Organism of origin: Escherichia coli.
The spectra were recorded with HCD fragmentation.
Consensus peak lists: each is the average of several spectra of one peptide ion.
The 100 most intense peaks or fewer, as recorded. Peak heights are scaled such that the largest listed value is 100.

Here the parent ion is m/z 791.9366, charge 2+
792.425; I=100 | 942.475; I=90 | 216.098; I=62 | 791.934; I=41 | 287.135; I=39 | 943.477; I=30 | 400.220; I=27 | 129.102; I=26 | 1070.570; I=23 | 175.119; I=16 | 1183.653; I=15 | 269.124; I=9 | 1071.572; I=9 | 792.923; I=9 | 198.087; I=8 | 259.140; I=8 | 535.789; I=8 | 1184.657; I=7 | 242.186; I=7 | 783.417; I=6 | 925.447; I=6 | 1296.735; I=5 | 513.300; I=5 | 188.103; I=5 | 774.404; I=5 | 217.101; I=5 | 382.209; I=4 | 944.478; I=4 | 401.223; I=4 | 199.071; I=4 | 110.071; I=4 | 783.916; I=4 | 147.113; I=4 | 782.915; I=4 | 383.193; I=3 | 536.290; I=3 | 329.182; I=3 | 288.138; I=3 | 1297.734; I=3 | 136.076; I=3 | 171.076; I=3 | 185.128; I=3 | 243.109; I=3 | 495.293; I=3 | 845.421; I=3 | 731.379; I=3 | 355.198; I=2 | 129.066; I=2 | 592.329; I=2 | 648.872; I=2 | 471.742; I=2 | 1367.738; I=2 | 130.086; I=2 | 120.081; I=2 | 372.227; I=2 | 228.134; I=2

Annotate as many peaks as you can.
y1 at 175.119 | int. AL at 185.128 | a2 at 188.103 | b2-H2O at 198.087 | b2-NH3 at 199.071 | b2 at 216.098 | b2 isotope at 217.101 | int. LK at 242.186 | int. NQ at 243.109 | a3 at 259.140 | b3-H2O at 269.124 | b3 at 287.135 | b3 isotope at 288.138 | a4 at 372.227 | b4-H2O at 382.209 | b4-NH3 at 383.193 | b4 at 400.220 | b4 isotope at 401.223 | y8++ at 471.742 | b5-H2O at 495.293 | b5 at 513.300 | y9++ at 535.789 | y9++ isotope at 536.290 | y10++ at 592.329 | y11++ at 648.872 | y6 at 731.379 | p-NH3++ at 783.417 | p-NH3++ isotope at 783.916 | p++ at 791.934 | y7 at 845.421 | y8-NH3 at 925.447 | y8 at 942.475 | y8 isotope at 943.477 | y8 2nd isotope at 944.478 | y9 at 1070.570 | y9 isotope at 1071.572 | y10 at 1183.653 | y10 isotope at 1184.657 | y11 at 1296.735 | y11 isotope at 1297.734

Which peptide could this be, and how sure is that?
NTALLKPNNSNQLR [confident, 99%]

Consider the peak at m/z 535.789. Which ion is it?
Assignment for m/z 535.789: y9++, i.e. the last 9 residues (KPNNSNQLR), charge 2+.